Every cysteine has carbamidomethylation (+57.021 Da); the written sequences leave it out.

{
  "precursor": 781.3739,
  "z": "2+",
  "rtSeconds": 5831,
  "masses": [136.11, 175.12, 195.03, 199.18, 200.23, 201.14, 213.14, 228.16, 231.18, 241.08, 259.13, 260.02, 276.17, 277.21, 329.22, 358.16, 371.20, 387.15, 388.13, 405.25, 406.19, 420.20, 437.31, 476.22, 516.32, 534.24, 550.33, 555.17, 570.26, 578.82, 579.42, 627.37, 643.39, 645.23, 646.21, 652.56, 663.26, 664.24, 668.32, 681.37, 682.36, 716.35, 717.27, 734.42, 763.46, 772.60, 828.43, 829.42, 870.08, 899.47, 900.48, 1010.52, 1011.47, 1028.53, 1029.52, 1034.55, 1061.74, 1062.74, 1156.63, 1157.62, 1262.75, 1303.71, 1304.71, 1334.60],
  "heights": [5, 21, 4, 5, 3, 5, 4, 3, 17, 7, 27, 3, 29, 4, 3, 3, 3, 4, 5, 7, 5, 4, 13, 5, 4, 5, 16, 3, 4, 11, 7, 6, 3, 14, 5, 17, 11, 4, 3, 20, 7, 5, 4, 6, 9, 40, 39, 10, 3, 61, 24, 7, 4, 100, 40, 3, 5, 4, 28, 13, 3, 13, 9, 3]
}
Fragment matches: 175.12 y1+; 437.31 y3+; 550.33 y4+; 681.37 y5+; 828.43 y6+; 899.47 y7+; 1028.53 y8+; 1156.63 y9+; 578.82 y9++; 1303.71 y10+; 652.56 y10++; 259.13 b2+; 534.24 b4+; 663.26 b5+; 734.42 b6+; 420.20 y3-NH3+; 1010.52 y8-H2O+; 241.08 b2-H2O+; 388.13 b3-H2O+; 516.32 b4-H2O+; 645.23 b5-H2O+; 716.35 b6-H2O+; 231.18 a2+; 772.60 precursor-H2O++; 664.24 b5+ M+1; 682.36 y5+ M+1; 829.42 y6+ M+1; 900.48 y7+ M+1; 1029.52 y8+ M+1; 1157.62 y9+ M+1; 1304.71 y10+ M+1
Best match: EEFKEAFMLFDR [99%]
Chemical formula: C72H104N16O21S
Precursor error: +3.2 ppm
Matched intensity: 78%
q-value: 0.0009
Taxon: Homo sapiens
Neutral mass: 1560.733 Da
Specificity: one end was not made by the enzyme
Order taken from the database: F10-D11

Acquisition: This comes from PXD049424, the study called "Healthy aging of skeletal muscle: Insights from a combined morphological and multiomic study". The sample under study is from Homo sapiens. Experimental condition: material: skeletal muscle biopsy; clinical group: healthy (no neuromuscular disorder); extract: whole tissue protein lysate, tryptic digest. The protein sample was treated with trypsin for digestion. Precursors were fragmented using HCD; instrument: Orbitrap Fusion Lumos. Low-resolution MS/MS; allow 0.5 m/z on fragment masses.